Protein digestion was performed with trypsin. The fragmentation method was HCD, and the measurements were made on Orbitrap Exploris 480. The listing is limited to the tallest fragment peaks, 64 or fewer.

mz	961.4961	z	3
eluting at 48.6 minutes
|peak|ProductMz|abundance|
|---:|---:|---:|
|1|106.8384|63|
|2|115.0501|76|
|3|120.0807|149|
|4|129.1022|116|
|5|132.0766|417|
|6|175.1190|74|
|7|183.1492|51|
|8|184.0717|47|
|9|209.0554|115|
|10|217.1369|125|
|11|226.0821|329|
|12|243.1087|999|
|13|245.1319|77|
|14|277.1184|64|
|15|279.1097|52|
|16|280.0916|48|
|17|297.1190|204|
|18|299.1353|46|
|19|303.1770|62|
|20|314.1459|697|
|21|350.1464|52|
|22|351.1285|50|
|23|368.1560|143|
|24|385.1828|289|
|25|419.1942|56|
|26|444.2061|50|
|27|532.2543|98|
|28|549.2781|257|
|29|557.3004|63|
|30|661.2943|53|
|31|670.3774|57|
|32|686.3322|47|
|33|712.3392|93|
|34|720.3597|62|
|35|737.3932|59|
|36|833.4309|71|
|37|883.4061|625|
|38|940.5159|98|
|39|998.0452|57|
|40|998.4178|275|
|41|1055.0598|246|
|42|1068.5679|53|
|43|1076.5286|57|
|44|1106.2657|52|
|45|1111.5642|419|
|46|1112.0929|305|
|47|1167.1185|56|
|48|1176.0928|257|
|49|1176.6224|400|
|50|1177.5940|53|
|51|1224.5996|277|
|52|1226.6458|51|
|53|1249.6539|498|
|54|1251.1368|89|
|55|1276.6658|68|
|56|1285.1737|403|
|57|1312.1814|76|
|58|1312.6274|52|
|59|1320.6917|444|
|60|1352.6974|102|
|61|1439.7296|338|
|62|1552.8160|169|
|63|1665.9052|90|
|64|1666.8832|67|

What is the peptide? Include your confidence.
NQAAFEINDTLLISKLIDGNYPNYR (99%)

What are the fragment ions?
175.1190: y1, 549.2781: y4, 712.3392: y5, 883.4061: y7, 1224.5996: y10, 1352.6974: y11, 1439.7296: y12, 720.3597: y12^2, 1552.8160: y13, 1665.9052: y14, 940.5159: y16^2, 998.0452: y17^2, 1055.0598: y18^2, 1249.6539: y21^2, 1285.1737: y22^2, 1320.6917: y23^2, 243.1087: b2, 314.1459: b3, 385.1828: b4, 532.2543: b5, 661.2943: b6, 1167.1185: y20-H2O^2, 1276.6658: y22-NH3^2, 1312.1814: y23-NH3^2, 226.0821: b2-NH3, 297.1190: b3-NH3, 368.1560: b4-NH3, 277.1184: int. FE, 419.1942: int. AAFE, 444.2061: int. INDT, 120.0807: imm. F

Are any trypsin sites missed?
Cleavage was missed after K15, for a total of 1.

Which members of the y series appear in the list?
y1, y4, y5, y7, y10, y11, y12, y13, y14, y16, y17, y18, y21, y22 and y23.

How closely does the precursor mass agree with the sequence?
Error in ppm: +1.9 (calculated m/z 961.4943).